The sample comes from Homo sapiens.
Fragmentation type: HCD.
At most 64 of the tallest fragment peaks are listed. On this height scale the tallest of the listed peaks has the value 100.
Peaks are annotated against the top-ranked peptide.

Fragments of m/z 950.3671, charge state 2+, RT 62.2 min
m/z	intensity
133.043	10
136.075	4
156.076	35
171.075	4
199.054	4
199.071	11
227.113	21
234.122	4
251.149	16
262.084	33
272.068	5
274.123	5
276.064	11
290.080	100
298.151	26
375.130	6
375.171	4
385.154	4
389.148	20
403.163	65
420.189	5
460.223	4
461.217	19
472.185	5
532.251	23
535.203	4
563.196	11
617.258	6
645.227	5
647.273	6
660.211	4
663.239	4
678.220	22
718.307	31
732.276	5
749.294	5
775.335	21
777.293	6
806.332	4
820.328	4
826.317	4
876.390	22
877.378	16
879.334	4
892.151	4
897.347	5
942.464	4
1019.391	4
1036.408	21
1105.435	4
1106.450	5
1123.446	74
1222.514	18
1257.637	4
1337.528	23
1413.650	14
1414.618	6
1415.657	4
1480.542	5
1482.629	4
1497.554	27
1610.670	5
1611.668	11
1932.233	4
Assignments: a1 = 133.043 | imm. Y = 136.075 | y1 = 156.076 | y2 = 227.113 | a2 = 262.084 | b2-H2O = 272.068 | internal LC[Carbamidomethyl] = 274.123 | internal C[Carbamidomethyl]D = 276.064 | b2 = 290.080 | y3 = 298.151 | internal C[Carbamidomethyl]DV = 375.130 | a3 = 375.171 | b3-H2O = 385.154 | internal LC[Carbamidomethyl]D = 389.148 | b3 = 403.163 | y4 = 461.217 | y5 = 532.251 | a4 = 535.203 | b4 = 563.196 | y6 = 647.273 | b5-H2O = 660.211 | b5 = 678.220 | y7 = 718.307 | y14²⁺ = 749.294 | y8 = 775.335 | b6 = 777.293 | y9 = 876.390 | y10 = 1036.408 | y11-H2O = 1105.435 | y11 = 1123.446 | y12 = 1222.514 | y13 = 1337.528 | y14 = 1497.554 | y15 = 1610.670 | y15 13C = 1611.668
Putative IDs:
1. C[Carbamidomethyl]ELC[Carbamidomethyl]DVSC[Carbamidomethyl]TGADAYAAH (prob. 0.99)
Modifications: carbamidomethylation on C1, carbamidomethylation on C4 and carbamidomethylation on C8; Molecular formula: C75H114N22O30S3; Theoretical neutral mass: 1898.7233 Da; Mass error: -1.9 ppm; Explained intensity: 81%; Cleavages seen: 15 of 16; Organism: Homo sapiens